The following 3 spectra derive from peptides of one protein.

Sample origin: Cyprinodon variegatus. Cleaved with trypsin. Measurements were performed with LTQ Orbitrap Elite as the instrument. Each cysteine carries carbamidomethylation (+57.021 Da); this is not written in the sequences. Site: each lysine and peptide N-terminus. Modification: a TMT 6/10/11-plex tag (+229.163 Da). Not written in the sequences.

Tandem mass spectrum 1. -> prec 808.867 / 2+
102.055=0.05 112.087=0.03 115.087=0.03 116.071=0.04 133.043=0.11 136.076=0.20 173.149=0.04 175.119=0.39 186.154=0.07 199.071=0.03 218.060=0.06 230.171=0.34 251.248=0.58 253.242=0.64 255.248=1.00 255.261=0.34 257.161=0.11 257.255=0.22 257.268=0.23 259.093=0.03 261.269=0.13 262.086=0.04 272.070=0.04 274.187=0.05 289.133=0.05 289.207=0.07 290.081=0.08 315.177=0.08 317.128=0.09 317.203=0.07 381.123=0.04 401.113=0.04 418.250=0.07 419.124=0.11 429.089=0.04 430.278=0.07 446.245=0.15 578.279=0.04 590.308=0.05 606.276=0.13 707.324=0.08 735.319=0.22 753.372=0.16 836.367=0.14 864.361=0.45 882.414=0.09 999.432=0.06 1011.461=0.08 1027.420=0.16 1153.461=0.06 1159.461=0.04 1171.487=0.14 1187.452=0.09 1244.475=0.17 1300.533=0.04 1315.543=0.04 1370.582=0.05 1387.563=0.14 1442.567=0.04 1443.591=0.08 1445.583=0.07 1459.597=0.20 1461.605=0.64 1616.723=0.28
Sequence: SECEEYCGVVR
P(correct): 99%
Ion assignments: b5 at 864.36, y1 at 175.12, cleaved tag at 230.17, prec at 1616.72, b4 at 735.32, Imm-Y at 136.08, b8 at 1244.48, b6 at 1027.42, y6 at 753.37, b2 at 446.25, a5 at 836.37, y9 at 1171.49, b3 at 606.28, internal-ECE at 419.12, Imm-C(cam) at 133.04, y2-NH3 at 257.16, b7 at 1187.45, internal-CGV at 317.13, y7 at 882.41, a4 at 707.32, y8 at 1011.46, a2 at 418.25, y4 at 430.28, b1 at 317.20, a1 at 289.21, a6 at 999.43, y2 at 274.19, Imm-E at 102.06, y5 at 590.31, a3 at 578.28, internal-YCG at 381.12, y10 at 1300.53, a7 at 1159.46, internal-ECE-H2O at 401.11, Imm-R-NH3 at 112.09

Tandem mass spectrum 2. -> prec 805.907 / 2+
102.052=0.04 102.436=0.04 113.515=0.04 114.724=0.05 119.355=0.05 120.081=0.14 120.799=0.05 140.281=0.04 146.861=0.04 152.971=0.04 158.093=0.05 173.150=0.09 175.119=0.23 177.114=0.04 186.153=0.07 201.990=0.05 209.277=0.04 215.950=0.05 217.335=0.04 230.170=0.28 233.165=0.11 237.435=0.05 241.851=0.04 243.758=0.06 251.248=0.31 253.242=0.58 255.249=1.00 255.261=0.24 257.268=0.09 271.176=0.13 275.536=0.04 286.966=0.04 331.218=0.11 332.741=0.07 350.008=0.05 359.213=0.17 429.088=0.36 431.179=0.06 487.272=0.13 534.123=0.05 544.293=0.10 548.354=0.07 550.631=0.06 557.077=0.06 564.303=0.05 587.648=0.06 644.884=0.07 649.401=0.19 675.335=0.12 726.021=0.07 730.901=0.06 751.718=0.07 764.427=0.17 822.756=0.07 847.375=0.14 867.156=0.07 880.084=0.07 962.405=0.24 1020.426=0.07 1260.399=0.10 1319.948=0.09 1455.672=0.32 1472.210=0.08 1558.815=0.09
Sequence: EQGMGDDTIFIR
P(correct): 99%
Ion assignments: cleaved tag at 230.17, b7 at 962.41, y1 at 175.12, y5 at 649.40, y6 at 764.43, b1 at 359.21, Imm-F at 120.08, b6 at 847.38, y2-NH3 at 271.18, b2 at 487.27, b4 at 675.34, a1 at 331.22, b3 at 544.29, y4 at 548.35, y1-NH3 at 158.09

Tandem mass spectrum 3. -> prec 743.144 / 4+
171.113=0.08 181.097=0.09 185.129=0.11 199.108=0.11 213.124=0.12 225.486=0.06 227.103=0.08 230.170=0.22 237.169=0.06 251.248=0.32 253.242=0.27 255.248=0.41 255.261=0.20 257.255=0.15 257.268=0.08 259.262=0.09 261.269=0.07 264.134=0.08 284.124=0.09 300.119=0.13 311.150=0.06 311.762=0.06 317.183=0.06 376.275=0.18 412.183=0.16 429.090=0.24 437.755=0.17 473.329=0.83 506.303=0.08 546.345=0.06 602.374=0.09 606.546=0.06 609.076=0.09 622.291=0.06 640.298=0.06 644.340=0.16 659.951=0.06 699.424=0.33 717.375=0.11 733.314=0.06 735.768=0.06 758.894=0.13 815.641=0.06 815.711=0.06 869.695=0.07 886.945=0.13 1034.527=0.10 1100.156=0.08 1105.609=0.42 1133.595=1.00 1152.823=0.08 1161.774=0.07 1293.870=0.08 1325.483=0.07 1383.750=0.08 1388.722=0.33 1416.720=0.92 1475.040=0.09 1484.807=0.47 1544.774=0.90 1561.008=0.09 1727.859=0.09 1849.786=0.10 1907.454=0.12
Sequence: DKGDCVPGEQVEAPTTQPEPK
P(correct): 99%
Ion assignments: b6 at 1133.60, b9 at 1416.72, b10 at 1544.77, y2 at 473.33, a6 at 1105.61, y4 at 699.42, a9 at 1388.72, cleaved tag at 230.17, y1 at 376.28, b4++ at 437.76, internal-PGEQ at 412.18, b8++ at 644.34, b12++ at 886.95, internal-PT at 199.11, b5 at 1034.53, internal-PGE at 284.12, internal-PT-H2O at 181.10, y3 at 602.37, internal-PT-CO at 171.11, internal-PE at 227.10, y2++ at 237.17

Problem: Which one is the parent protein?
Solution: Protein AMBP (A0A3Q2E1V6).

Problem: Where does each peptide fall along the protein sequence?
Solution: EQGMGDDTIFIR (172-183), DKGDCVPGEQVEAPTTQPEPK (185-205), SECEEYCGVVR (336-346).

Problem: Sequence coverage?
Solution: They account for 44 of the protein's 354 residues (12%).